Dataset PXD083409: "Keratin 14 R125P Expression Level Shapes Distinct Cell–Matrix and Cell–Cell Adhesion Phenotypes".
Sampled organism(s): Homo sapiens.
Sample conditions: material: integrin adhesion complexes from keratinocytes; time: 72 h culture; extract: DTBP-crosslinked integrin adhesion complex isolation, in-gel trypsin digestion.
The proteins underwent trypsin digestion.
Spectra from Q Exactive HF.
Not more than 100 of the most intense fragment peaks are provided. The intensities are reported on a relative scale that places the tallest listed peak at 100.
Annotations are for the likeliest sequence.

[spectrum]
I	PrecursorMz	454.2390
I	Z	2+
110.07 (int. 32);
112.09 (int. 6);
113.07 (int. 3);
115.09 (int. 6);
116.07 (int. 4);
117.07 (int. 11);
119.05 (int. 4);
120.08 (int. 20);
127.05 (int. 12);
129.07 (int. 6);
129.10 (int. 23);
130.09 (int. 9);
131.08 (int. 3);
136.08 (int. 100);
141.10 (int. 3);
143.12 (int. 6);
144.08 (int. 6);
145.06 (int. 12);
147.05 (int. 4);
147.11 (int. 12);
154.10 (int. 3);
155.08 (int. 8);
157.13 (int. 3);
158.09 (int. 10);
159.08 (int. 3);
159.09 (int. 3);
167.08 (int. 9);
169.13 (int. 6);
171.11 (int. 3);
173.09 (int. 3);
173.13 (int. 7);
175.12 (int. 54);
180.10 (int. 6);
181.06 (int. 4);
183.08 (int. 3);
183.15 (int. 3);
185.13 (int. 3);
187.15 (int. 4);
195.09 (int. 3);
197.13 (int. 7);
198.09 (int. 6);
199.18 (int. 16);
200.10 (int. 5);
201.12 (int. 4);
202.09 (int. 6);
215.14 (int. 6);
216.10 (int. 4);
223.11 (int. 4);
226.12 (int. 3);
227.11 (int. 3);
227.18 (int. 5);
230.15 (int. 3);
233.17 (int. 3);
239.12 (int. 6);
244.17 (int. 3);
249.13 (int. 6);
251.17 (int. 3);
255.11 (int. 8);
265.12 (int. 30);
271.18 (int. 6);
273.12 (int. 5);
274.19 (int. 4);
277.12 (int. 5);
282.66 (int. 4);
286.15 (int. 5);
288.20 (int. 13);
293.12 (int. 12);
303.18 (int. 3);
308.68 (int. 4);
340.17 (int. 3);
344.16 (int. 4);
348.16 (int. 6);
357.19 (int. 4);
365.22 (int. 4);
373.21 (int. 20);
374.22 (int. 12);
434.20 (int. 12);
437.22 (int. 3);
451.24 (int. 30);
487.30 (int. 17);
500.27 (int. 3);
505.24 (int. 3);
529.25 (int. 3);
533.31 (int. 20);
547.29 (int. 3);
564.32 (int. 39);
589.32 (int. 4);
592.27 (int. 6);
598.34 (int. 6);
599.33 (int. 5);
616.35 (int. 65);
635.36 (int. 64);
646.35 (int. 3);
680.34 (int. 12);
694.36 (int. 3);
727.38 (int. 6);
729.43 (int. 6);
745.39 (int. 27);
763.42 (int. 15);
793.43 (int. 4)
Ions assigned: {"175.12": "y1 +R", "288.20": "y2 +L", "451.24": "y3 +M(diox)", "564.32": "y4 +I", "282.66": "y4(2+)", "635.36": "y5 +A", "763.42": "y6 +Q", "145.06": "b2 +GS", "273.12": "b3 +Q", "344.16": "b4 +A", "158.09": "y1-NH3", "271.18": "y2-NH3", "434.20": "y3-NH3", "547.29": "y4-NH3", "127.05": "b2-H2O", "255.11": "b3-H2O", "117.07": "a2", "348.16": "int AIM(diox)", "112.09": "imm. R-NH3"}
Peptide call: GSQAIM(diox)LR (very likely, 90%)
Chemical formula: C36H66N12O13S
Theoretical neutral mass: 906.4593 Da
Mass error: +4.6 ppm
Intensity explained: 31%
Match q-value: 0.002
Organism: Homo sapiens
Measured neutral mass: 906.463 Da
Order not fixed by the main ion series: G1-S2